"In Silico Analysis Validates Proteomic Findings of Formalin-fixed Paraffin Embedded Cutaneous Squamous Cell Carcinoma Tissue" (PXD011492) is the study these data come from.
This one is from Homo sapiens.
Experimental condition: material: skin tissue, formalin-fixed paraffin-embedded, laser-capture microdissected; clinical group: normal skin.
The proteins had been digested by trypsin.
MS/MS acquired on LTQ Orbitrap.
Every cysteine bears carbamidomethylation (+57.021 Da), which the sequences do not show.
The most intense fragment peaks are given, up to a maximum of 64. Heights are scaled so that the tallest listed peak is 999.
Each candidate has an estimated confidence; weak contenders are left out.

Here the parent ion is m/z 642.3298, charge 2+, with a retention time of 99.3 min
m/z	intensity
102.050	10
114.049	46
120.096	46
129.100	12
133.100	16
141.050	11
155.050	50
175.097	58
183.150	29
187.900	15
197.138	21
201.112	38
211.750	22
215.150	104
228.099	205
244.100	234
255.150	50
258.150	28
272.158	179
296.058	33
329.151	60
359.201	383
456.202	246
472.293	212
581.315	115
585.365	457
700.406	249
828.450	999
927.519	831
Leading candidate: (+42.01)-ANEVQDLLSPR
Match probability: 0.99
Next best: none
Modified residues: acetylation on the N-terminus | Monoisotopic mass: 1282.6517 Da | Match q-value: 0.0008 | Protein: Death-associated protein-like 1 (DAPL1, A0PJW8) | Protein positions: 2-12 | Taxon: Homo sapiens | Stretches of unproven order: A1-N2, S9-R11
Annotated peaks: y7 at 828.450; y8 at 927.519; y5 at 585.365; y3 at 359.201; y6 at 700.406; b4 at 456.202; y4 at 472.293; b2 at 228.099; a3 at 329.151; y2-NH3 at 255.150